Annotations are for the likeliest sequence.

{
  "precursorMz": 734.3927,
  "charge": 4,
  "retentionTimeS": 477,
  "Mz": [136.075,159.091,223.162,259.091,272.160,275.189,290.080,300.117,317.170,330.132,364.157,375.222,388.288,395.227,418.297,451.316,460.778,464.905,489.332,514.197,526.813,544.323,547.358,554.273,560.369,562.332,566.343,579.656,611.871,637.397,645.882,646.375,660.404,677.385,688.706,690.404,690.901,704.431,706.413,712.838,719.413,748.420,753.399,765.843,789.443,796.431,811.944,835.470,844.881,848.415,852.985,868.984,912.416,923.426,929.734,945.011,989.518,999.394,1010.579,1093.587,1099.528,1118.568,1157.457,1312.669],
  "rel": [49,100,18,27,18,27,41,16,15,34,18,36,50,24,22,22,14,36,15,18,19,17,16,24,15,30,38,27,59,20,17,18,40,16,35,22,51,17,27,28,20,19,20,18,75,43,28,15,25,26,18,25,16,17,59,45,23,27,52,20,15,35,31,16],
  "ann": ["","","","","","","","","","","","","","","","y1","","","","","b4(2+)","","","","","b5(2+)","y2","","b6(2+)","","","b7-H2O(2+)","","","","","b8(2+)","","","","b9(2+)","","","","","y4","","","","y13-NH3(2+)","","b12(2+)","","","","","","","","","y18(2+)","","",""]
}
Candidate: [TMTpro]-K[TMTpro]EGEAVSAGDALC[Carbamidomethyl]EIETDK[TMTpro]
Confidence: 98%
PTMs: a TMTpro tag on the N-terminus, a TMTpro tag on K1, carbamidomethylation on C13 and a TMTpro tag on K19 | Formula: C106[13C]21H211N25[15N]6O44S | Error: -1.9 ppm | Explained intensity: 20% | Cleavages seen: 10 of 18 | Protein match: Pyruvate dehydrogenase protein X component, mitochondrial (PDHX, O00330) | Location: 79-97 | Protein's organism: Homo sapiens | Neutral mass: 2933.542 Da

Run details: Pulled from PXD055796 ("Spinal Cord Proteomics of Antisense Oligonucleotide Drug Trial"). The origin of the sample is Homo sapiens. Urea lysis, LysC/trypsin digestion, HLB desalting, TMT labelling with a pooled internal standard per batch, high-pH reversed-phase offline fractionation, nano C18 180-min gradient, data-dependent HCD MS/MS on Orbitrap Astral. Cleavage enzyme: trypsin. Mass spectrometer Orbitrap Astral, fragmentation HCD.